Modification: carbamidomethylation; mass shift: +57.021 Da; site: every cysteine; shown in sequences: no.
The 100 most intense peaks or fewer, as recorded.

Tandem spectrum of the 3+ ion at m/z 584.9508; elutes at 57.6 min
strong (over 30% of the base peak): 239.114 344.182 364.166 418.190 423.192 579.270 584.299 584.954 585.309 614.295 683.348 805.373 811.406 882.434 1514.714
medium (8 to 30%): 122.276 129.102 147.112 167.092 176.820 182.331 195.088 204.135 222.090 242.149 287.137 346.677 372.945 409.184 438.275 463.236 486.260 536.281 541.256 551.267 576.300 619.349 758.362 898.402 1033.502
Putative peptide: THSTVGHDLNLDVCGK
Match confidence: confident
Next best: none in contention
Mods: only the fixed ones | Molecular formula: C72H117N23O26S | Calculated monoisotopic mass: 1751.8261 Da | Precursor error: +2.6 ppm | Explained intensity: 45% | Order taken from the database: S3-V5, G6-H7, L9-D12
Fragment assignments: 129.102 is y1-H2O | 147.112 is y1 | 167.092 is int GH-CO | 195.088 is int GH | 204.135 is y2 | 239.114 is b2 | 364.166 is y3 | 409.184 is b4-H2O | 418.190 is b8²⁺ | 463.236 is y4 | 551.267 is y15³⁺ | 579.270 is parent-NH3³⁺ | 584.954 is parent³⁺ | 614.295 is y11²⁺ | 1033.502 is y9 | 1514.714 is y14

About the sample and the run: The sample was sourced from Salmonella enterica subsp. enterica serovar Typhimurium str. 14028S. Recorded for this sample: strain: 14028s (NCTC 12023); genotype: wild type; material: whole cell lysate; treatment: growth temperature 20 °C; medium: LB medium. Digestion protease: trypsin. The experiment used Q Exactive as its mass spectrometer.